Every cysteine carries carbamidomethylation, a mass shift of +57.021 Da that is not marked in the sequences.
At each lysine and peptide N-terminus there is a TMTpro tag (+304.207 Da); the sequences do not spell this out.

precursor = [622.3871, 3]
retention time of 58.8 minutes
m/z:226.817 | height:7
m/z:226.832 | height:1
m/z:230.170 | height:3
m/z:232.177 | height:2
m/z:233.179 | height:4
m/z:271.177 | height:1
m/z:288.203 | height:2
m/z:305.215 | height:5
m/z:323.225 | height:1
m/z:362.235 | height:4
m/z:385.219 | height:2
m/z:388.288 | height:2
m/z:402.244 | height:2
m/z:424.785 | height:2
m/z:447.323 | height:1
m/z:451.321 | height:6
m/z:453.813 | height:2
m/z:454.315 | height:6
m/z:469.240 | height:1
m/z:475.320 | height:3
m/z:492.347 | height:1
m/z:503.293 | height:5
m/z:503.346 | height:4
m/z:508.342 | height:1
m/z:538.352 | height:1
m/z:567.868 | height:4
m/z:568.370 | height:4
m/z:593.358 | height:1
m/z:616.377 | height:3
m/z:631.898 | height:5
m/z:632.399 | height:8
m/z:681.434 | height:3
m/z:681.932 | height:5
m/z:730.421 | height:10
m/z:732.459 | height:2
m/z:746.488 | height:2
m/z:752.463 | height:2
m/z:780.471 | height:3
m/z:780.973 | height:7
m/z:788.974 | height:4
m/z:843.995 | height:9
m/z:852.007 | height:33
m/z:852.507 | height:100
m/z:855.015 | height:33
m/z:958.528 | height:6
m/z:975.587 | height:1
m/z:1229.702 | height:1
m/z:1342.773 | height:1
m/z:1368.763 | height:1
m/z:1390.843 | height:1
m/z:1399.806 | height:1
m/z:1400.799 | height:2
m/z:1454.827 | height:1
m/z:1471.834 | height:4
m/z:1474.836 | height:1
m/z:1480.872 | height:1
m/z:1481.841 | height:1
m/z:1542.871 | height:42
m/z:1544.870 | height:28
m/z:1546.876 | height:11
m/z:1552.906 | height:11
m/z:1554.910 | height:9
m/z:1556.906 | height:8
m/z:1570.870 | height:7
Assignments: y2 +LR at 288.203, y3 +N at 402.244, y4 +T at 503.293, y6 +QV at 730.421, y8 +VE at 958.528, y9 +K at 1390.843, y10++ +I at 752.463, b1 +G at 362.235, b2 +I at 475.320, b3++ +K at 454.315, b5++ +VE at 568.370, b6++ +Q at 632.399, b7++ +V at 681.932, b8++ +T at 732.459, y2-NH3 at 271.177, y3-NH3 at 385.219, b9-H2O++ at 780.471, a2 at 447.323, precursor-H2O+++ at 616.377, tag ion at 305.215
Rank 1: GIKVEQVTNLR
Chance of being right: 99%
Mods: only the fixed ones | Theoretical neutral mass: 1864.1391 Da | Error: +0.2 ppm | Backbone bonds with an ion: 8 of 10 | Protein's organism: Bdellovibrio bacteriovorus | Precursor neutral mass: 1864.139 Da | Order not shown by the fragments: V4-E5, L10-R11

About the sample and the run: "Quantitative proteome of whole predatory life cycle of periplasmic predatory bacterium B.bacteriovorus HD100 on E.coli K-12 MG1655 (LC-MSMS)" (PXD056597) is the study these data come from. The sample was obtained from Bdellovibrio bacteriovorus HD100. Conditions of this sample: strain: HD100 and K-12 MG1655; material: cell pellet; genotype: wild type; medium: Ca/HEPES buffer. Enzyme: trypsin. Recorded on Orbitrap Fusion Lumos.